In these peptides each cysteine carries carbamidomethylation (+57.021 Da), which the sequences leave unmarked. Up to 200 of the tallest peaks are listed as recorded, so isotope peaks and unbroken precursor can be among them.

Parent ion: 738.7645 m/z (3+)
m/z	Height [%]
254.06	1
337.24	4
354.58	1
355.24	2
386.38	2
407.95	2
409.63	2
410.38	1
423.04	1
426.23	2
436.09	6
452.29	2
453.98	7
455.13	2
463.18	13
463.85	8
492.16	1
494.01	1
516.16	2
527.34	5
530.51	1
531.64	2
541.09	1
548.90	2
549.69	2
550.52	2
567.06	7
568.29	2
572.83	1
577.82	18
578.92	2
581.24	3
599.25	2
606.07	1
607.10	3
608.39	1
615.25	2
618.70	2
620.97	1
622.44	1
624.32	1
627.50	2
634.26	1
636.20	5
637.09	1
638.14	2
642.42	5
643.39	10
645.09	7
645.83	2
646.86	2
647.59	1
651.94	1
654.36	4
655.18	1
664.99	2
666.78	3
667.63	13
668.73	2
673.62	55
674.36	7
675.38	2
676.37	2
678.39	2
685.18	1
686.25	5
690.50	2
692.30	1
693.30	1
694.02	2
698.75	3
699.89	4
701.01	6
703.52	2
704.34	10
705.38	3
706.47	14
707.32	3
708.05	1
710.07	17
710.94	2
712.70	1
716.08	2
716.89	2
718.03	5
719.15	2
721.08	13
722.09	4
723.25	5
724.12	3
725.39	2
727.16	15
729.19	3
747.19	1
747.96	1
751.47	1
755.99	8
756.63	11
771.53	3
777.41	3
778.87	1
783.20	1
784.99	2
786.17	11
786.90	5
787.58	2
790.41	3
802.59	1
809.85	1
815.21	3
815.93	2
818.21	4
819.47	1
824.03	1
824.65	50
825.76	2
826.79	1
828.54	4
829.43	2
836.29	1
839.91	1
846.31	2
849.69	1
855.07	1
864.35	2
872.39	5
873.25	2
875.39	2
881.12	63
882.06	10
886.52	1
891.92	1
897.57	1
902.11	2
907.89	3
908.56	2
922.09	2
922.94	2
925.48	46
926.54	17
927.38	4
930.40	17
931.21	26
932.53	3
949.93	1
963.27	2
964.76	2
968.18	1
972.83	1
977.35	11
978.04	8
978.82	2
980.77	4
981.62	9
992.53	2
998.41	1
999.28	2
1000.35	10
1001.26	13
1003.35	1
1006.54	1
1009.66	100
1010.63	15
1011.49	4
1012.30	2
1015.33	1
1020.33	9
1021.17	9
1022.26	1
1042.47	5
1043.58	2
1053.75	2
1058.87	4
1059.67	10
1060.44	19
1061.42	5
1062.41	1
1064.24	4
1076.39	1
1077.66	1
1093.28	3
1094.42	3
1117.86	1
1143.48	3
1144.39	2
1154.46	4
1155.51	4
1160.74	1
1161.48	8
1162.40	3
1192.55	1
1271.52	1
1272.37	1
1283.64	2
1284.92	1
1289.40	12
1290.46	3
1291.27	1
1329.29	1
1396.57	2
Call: PVGTVIHNIETKPGKGGQLIR (confident, 99%)
Modifications: none
Formula: C98H168N30O28
Matched intensity: 55%
Bonds covered: 13 of 20
Protein match: Large ribosomal subunit protein uL2 (rplB, A0A2T5IPC1)
Measured neutral mass: 2213.272 Da
Peptide ends: one end was not made by the enzyme
Peak labels:
b5-H2O: 436.09
b5: 453.98
b5 iso1: 455.13
y9^2+ or b13^3+: 463.18
y10^2+: 527.34
b6: 567.06
y11^2+: 577.82
b11^2+: 581.24
y12^2+: 642.42
y6: 643.39
y19^3+: 673.62
b7-H2O: 686.25
y13^2+: 698.75
b7: 704.34
b7 iso1: 705.38
y20^3+: 706.47
y14^2+: 755.99
b15^2+: 786.17
b8: 818.21
y15^2+: 824.65
y16^2+: 881.12
y9: 925.48
y9 iso1: 926.54
y17^2+: 930.40
b9: 931.21
y19-H2O^2+: 1000.35
y19^2+: 1009.66
b20^2+: 1020.33
b10: 1060.44
b10 iso1: 1061.42
y11: 1154.46
b11: 1161.48
b11 iso1: 1162.40
y12: 1283.64
b12: 1289.40
b12 iso1: 1290.46

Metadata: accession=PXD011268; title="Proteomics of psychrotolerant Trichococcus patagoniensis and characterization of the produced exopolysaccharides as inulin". The sample under study is from Trichococcus patagoniensis. The study examines cold adaptation in the psychrotolerant bacterium Trichococcus patagoniensis, which grows best at 30 °C but can grow below 0 °C and produces exopolysaccharide in the cold. Proteomes of cells grown at 0 °C and 30 °C were compared in quadruplicate cultures. Each sample was split into 4 gel slices, and the exopolysaccharide was characterised. Recorded for this sample: strain: DSM 18806T; material: cells; treatment: growth at 0 °C; extract: French press lysate, in-gel tryptic digest; fraction: gel slice c. The proteins were cleaved with trypsin. MS instrument: LTQ Orbitrap | fragmentation: CID. Fragment masses are of low resolution, good to about 0.5 m/z.